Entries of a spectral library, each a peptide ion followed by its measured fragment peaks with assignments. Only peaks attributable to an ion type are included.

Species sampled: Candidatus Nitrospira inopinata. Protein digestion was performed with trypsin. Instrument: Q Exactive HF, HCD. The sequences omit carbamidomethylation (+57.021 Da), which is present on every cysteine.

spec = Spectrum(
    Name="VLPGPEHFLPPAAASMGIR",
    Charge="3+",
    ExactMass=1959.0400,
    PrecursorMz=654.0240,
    peaks=[(169.097, 9, "internal PA"), (175.119, 23, "y1"), (185.165, 65, "a2"), (213.160, 17, "b2"), (240.134, 7, "internal PAA"), (266.151, 11, "internal PPA"), (337.187, 7, "internal PPAA"), (345.225, 10, "y3"), (381.177, 13, "internal PGPE"), (437.235, 39, "y9++"), (476.266, 9, "y4"), (485.762, 100, "y10++"), (518.237, 36, "internal PGPEH"), (563.298, 23, "y5"), (634.336, 26, "y6"), (665.305, 46, "internal PGPEHF"), (705.372, 34, "y7"), (776.409, 32, "y8"), (873.462, 75, "y9"), (953.492, 6, "y10-NH3"), (970.516, 100, "y10"), (990.544, 10, "b9"), (1083.601, 21, "y11"), (1230.667, 16, "y12"), (1367.725, 7, "y13")]
)
P(correct): 99%

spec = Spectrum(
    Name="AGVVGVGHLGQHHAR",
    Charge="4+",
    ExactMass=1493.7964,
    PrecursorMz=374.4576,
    peaks=[(110.072, 68, "Imm-H"), (129.066, 21, "b2"), (175.119, 100, "y1"), (228.135, 20, "b3"), (246.157, 42, "y2"), (308.172, 18, "internal GHL"), (338.179, 29, "y9+++"), (371.201, 18, "y10+++"), (383.215, 38, "y3"), (390.208, 29, "y11+++"), (409.721, 30, "y7++"), (478.251, 33, "y8++"), (506.764, 75, "y9++"), (520.275, 30, "y4"), (556.298, 20, "y10++"), (584.809, 93, "y11++"), (634.344, 28, "y12++"), (705.355, 87, "y6"), (818.439, 59, "y7")]
)
P(correct): 99%